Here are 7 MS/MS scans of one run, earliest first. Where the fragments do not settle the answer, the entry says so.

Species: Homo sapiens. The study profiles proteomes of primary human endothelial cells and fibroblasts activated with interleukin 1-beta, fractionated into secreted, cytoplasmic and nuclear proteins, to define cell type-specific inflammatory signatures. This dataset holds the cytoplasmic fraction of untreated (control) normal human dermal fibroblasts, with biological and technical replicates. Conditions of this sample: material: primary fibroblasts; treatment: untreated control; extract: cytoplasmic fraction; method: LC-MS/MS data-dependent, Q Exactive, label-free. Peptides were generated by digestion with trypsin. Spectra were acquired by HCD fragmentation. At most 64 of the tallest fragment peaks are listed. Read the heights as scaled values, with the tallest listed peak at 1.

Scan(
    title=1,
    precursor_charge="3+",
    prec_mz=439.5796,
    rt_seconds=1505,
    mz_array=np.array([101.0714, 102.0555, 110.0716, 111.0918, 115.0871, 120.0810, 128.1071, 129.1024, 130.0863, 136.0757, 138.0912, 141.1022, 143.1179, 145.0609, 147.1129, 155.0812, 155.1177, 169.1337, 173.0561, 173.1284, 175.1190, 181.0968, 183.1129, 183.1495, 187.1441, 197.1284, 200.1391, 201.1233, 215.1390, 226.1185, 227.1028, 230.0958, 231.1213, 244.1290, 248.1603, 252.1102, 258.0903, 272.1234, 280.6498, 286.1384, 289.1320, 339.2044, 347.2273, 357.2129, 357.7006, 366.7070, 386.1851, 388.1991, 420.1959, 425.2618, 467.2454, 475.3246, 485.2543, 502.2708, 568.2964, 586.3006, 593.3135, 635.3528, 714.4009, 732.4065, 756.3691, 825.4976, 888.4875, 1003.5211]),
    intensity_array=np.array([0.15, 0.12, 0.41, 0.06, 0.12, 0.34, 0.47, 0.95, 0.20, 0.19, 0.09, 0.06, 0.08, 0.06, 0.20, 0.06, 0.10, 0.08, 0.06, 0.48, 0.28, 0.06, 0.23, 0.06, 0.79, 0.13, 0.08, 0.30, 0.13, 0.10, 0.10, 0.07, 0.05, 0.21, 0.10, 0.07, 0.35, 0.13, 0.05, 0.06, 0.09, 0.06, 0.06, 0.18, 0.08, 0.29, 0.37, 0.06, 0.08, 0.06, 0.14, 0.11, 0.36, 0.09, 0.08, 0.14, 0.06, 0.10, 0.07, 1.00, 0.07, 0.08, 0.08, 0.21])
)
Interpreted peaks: {"y1 +K": 147.1129, "y2 +T": 248.1603, "y3 +V": 347.2273, "y4 +K": 475.3246, "y5 +C[Carbamidomethyl]": 635.3528, "y6 +P": 732.4065, "y6^2": 366.7070, "y8 +GV": 888.4875, "y9 +N[Deamidated]": 1003.5211, "y9^2": 502.2708, "b2 +VT": 201.1233, "y1-H2O": 129.1024, "y1-NH3": 130.0863, "y6-H2O": 714.4009, "y6-H2O^2": 357.7006, "b2-H2O": 183.1129, "b6-NH3": 568.2964, "a2": 173.1284, "int N[Deamidated]GV": 272.1234, "int LN[Deamidated]G": 286.1384, "int PC[Carbamidomethyl]K": 386.1851, "int C[Carbamidomethyl]KV": 388.1991, "int VPC[Carbamidomethyl]K": 485.2543, "int PC[Carbamidomethyl]KVT": 586.3006}
Peptide: VTLN[Deamidated]GVPC[Carbamidomethyl]KVTK
Match probability: 99%

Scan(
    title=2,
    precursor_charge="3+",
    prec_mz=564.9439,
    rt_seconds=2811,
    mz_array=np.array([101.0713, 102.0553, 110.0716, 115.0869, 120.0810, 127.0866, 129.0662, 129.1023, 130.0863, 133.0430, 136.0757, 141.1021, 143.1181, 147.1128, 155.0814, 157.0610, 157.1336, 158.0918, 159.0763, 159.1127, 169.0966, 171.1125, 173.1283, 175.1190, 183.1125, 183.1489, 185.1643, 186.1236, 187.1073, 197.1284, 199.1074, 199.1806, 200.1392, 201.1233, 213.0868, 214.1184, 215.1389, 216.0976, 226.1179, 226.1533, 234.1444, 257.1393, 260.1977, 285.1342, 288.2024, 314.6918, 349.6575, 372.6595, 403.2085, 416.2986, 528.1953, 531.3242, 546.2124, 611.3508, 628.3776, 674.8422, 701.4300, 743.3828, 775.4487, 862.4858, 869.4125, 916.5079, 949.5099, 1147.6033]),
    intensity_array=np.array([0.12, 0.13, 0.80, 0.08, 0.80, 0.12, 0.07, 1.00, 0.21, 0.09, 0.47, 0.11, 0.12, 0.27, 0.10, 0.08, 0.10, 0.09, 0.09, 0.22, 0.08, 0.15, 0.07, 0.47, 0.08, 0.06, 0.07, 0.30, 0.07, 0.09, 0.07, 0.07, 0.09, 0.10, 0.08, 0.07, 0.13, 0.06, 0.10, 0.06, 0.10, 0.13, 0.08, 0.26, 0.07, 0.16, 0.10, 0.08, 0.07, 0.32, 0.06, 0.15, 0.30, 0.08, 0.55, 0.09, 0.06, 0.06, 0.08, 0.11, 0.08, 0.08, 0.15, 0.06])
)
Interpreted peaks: {"y1 +R": 175.1190, "y2 +L": 288.2024, "y3 +K": 416.2986, "y4 +D": 531.3242, "y5 +P": 628.3776, "y5^2": 314.6918, "y6 +F": 775.4487, "y8 +SS": 949.5099, "y10 +PT": 1147.6033, "b2 +HF": 285.1342, "b4 +TC[Carbamidomethyl]": 546.2124, "b6^2 +PT": 372.6595, "y1-NH3": 158.0918, "y3-NH3^2": 200.1392, "y5-NH3": 611.3508, "a2": 257.1393, "int PT-CO": 171.1125, "int PT": 199.1074, "int PD": 213.0868, "immonium H": 110.0716, "immonium F": 120.0810, "immonium C(cam)": 133.0430}
Peptide: HFTC[Carbamidomethyl]PTSSFPDKLR
Match probability: 99%

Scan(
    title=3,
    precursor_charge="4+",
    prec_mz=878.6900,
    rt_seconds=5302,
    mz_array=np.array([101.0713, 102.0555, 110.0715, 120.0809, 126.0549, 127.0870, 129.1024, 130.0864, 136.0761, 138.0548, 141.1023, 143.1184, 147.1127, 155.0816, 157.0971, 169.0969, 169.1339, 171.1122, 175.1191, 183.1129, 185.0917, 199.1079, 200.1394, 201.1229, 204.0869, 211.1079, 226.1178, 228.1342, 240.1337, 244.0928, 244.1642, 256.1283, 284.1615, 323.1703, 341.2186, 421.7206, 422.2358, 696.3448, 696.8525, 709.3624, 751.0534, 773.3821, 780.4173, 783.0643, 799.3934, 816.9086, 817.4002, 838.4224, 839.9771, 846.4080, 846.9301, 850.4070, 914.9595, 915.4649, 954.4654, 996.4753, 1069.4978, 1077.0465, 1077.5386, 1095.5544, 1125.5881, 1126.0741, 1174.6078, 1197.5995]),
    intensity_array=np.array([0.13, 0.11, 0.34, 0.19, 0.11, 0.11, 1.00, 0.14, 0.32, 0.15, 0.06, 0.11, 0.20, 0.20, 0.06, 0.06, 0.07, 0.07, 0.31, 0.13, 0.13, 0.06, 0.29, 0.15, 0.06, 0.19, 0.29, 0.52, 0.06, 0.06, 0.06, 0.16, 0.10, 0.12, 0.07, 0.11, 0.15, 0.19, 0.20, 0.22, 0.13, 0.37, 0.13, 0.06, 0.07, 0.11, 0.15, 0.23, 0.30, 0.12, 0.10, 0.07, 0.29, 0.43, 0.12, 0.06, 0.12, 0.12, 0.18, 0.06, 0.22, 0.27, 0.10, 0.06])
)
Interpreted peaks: {"y1 +R": 175.1191, "y7": 709.3624, "y10 +SSA": 954.4654, "y11 +D": 1069.4978, "y12 +K": 1197.5995, "y14^2 +PP": 696.3448, "y16^2 +PG": 773.3821, "y17^2 +S": 816.9086, "y19^2 +PV": 914.9595, "y22^2 +PQ[Deamidated]V": 1077.5386, "y23^2 +P": 1126.0741, "y23^3": 751.0534, "y24^2 +P": 1174.6078, "y28^3": 915.4649, "y34^3": 1095.5544, "b2 +NL": 228.1342, "y9-NH3": 850.4070, "b2-NH3": 211.1079, "a2": 200.1394, "int APG": 226.1178, "int PAS": 256.1283, "int PVS": 284.1615, "immonium Q": 101.0713, "immonium E": 102.0555, "y14^2 13C": 696.8525}
Peptide: NLSPTPASPNQGPPPQ[Deamidated]VPVSPGPPKDSSAPGGPPER
Match probability: 65%
Not ruled out: NLSPTPASPN[Deamidated]QGPPPQVPVSPGPPKDSSAPGGPPER, probability 15%; NLSPTPASPNQ[Deamidated]GPPPQVPVSPGPPKDSSAPGGPPER, probability 10%
Too few site-determining ions to place the modification firmly.

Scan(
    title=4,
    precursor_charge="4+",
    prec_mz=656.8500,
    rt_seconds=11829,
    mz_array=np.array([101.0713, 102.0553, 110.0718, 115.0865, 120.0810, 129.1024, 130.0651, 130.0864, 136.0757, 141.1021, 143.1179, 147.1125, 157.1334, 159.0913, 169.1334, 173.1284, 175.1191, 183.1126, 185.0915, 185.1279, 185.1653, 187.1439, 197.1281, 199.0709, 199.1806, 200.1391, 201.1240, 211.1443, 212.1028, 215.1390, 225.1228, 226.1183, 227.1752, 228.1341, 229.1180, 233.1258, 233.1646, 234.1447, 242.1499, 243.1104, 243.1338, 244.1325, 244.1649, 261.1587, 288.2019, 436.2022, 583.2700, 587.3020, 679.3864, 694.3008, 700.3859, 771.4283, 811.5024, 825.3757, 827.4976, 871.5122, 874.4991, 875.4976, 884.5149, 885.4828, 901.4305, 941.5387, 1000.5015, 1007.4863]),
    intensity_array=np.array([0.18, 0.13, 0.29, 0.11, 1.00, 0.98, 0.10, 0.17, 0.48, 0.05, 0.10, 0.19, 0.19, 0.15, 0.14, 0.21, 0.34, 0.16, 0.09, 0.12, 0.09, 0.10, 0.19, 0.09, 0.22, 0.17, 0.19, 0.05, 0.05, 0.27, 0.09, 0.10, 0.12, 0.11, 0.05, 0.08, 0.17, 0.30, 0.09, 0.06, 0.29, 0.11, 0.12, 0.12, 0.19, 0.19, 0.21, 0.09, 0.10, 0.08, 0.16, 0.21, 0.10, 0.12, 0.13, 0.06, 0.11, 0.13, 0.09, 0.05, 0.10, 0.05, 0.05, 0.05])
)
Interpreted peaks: {"y1 +K": 147.1125, "y2 +S": 234.1447, "y4 +SD": 436.2022, "y5 +F": 583.2700, "y7 +NQ": 825.3757, "b2 +KD": 244.1325, "b5 +TEL": 587.3020, "b6 +L": 700.3859, "b7 +A": 771.4283, "b8 +L": 884.5149, "y1-H2O": 129.1024, "y1-NH3": 130.0864, "y6-NH3": 694.3008, "b2-H2O": 226.1183, "immonium Q": 101.0713, "immonium E": 102.0553, "immonium F": 120.0810}
Peptide: KDTELLALQTKLETLTNQFSDSK as its M+1 isotope
Match probability: 80%
Not ruled out: KDTELLALQ[Deamidated]TKLETLTNQFSDSK, probability 5%
Deamidation and a 13C precursor both add about 1 Da.

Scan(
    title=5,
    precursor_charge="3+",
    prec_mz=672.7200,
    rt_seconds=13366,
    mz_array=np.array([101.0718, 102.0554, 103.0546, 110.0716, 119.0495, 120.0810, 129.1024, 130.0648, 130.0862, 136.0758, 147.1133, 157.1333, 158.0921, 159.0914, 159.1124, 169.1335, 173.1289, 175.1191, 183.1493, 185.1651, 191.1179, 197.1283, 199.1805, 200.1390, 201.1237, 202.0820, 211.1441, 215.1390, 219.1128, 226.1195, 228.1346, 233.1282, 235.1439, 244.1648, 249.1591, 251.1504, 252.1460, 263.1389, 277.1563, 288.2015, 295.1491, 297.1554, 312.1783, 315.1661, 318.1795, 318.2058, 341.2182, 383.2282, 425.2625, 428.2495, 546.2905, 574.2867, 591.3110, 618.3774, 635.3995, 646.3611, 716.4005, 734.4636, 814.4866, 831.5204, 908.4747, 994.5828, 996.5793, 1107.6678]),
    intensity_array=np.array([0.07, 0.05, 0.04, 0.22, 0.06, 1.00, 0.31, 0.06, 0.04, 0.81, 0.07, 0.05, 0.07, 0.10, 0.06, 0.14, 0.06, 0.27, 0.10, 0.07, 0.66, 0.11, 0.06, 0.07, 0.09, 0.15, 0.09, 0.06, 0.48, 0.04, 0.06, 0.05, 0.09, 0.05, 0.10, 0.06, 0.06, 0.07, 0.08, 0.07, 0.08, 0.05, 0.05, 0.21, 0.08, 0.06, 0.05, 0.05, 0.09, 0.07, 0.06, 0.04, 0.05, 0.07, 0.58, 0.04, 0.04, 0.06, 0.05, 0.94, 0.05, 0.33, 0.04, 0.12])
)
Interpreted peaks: {"y1 +R": 175.1191, "y2 +H": 312.1783, "y3 +I": 425.2625, "y5 +PL": 635.3995, "y5^2": 318.2058, "y6 +V": 734.4636, "y7 +P": 831.5204, "y8 +Y": 994.5828, "y9 +L": 1107.6678, "b2 +AF": 219.1128, "b3 +V": 318.1795, "y1-NH3": 158.0921, "y2-NH3": 295.1491, "y5-NH3": 618.3774, "y7-NH3": 814.4866, "a2": 191.1179, "int PV-CO": 169.1335, "int LS-CO": 173.1289, "int PL-CO": 183.1493, "int PV": 197.1283, "int NL-CO": 200.1390, "int LS": 201.1237, "int SN": 202.0820, "int PL": 211.1441, "int NL": 228.1346, "int VY-CO": 235.1439, "int YL-CO": 249.1591, "int IH": 251.1504, "int VY": 263.1389, "int YL": 277.1563, "int LSN-H2O": 297.1554, "int LSN": 315.1661, "int NLL": 341.2182, "int LSNL": 428.2495, "immonium H": 110.0716, "immonium F": 120.0810, "immonium Y": 136.0758}
Peptide: AFVYLSNLLYPVPLIHR as its M+1 isotope
Match probability: 85%

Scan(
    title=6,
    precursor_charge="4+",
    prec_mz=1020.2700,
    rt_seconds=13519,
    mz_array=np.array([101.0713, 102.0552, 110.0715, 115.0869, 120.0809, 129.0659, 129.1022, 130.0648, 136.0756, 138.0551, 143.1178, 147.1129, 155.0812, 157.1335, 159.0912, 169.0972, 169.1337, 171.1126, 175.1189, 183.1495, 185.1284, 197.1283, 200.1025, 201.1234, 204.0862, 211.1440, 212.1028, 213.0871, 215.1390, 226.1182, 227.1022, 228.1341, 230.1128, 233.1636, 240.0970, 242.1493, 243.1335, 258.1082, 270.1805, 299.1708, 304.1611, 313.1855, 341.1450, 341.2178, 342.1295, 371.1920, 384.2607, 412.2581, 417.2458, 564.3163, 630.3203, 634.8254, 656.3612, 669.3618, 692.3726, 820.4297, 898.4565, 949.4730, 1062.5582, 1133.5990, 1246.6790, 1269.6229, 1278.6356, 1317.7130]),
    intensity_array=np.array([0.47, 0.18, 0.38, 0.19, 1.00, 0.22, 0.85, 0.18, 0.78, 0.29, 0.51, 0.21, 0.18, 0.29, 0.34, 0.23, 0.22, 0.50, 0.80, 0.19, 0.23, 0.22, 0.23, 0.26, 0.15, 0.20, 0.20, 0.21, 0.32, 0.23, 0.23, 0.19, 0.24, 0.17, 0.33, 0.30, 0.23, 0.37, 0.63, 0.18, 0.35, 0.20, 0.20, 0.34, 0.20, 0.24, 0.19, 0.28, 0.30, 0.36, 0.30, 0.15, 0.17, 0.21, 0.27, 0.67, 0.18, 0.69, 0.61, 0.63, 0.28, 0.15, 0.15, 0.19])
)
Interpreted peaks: {"y1 +R": 175.1189, "y2 +E": 304.1611, "y3 +L": 417.2458, "y4 +F": 564.3163, "y5 +Q": 692.3726, "y6 +Q": 820.4297, "y7 +E": 949.4730, "y8 +L": 1062.5582, "y9 +A": 1133.5990, "y10 +L": 1246.6790, "y11 +A": 1317.7130, "b2 +GI": 171.1126, "b3 +V": 270.1805, "b4 +A": 341.2178, "b5 +A": 412.2581, "b7 +QE": 669.3618, "b9 +TQ": 898.4565, "a2": 143.1178, "a5": 384.2607, "int LA-CO": 157.1335, "int LA": 185.1284, "int AQ": 200.1025, "int TQ-H2O": 212.1028, "int EL-CO": 215.1390, "int VQ": 228.1341, "int TQ": 230.1128, "int QE-H2O": 240.0970, "int QI": 242.1493, "int EL": 243.1335, "int QE": 258.1082, "int QAL": 313.1855, "int IQE": 371.1920, "immonium Q": 101.0713, "immonium E": 102.0552, "immonium H": 110.0715, "immonium F": 120.0809}
Peptide: GIVAAQETQIQELAAANQESSHVQQQALALEQQFLER as its M+1 isotope
Match probability: 35%
Not ruled out: GIVAAQETQIQELAAAN[Deamidated]QESSHVQQQALALEQQFLER, probability 10%; GIVAAQETQIQELAAANQESSHVQQ[Deamidated]QALALEQQFLER, probability 10%; GIVAAQETQIQELAAANQESSHVQ[Deamidated]QQALALEQQFLER, probability 10%

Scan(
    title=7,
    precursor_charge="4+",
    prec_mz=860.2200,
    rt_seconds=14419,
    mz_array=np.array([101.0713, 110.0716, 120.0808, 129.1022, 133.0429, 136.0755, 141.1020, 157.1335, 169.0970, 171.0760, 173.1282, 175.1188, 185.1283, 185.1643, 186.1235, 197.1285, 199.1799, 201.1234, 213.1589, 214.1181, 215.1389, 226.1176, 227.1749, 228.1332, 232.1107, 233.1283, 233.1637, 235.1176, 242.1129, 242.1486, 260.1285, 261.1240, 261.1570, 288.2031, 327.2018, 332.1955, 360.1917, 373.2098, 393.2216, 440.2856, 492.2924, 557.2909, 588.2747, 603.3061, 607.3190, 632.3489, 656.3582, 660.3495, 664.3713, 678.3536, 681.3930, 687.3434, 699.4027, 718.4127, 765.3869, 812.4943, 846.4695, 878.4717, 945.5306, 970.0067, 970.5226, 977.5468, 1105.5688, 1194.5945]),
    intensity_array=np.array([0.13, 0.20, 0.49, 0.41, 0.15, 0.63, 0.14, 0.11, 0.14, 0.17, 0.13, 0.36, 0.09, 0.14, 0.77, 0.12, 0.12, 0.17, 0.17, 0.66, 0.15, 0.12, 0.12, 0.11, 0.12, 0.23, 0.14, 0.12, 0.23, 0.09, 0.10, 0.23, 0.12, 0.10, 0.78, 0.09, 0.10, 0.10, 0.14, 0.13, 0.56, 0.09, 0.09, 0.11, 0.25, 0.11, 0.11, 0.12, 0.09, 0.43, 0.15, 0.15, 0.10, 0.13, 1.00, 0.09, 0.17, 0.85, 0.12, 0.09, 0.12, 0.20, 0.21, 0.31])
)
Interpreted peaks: {"y1 +R": 175.1188, "y3 +FA": 393.2216, "y4 +V": 492.2924, "y5 +D": 607.3190, "y6 +A": 678.3536, "y7 +S": 765.3869, "y8 +L": 878.4717, "y9 +V": 977.5468, "y11 +GC[Carbamidomethyl]": 1194.5945, "y18^2": 970.0067, "b2 +NV": 214.1181, "b3 +L": 327.2018, "b4 +I": 440.2856, "b7 +TSA": 699.4027, "b8 +L": 812.4943, "y6-H2O": 660.3495, "b7-H2O": 681.3930, "a2": 186.1235, "int AL-CO": 157.1335, "int LS-CO": 173.1282, "int AL": 185.1283, "int VL-CO": 185.1643, "int VP": 197.1285, "int LI-CO": 199.1799, "int LS": 201.1234, "int VL": 213.1589, "int IT": 215.1389, "int LI": 227.1749, "int NI": 228.1332, "int PY-CO": 233.1283, "int PH": 235.1176, "int PY": 261.1240, "int PYV": 360.1917, "int ITSA": 373.2098, "int PYVNN": 588.2747, "int PHLGNI": 632.3489, "int PYVNNV": 687.3434, "immonium H": 110.0716, "immonium F": 120.0808, "immonium C(cam)": 133.0429, "immonium Y": 136.0755}
Peptide: NVLITSALPYVNNVPHLGNIIGC[Carbamidomethyl]VLSADVFAR as its M+1 isotope
Match probability: 85%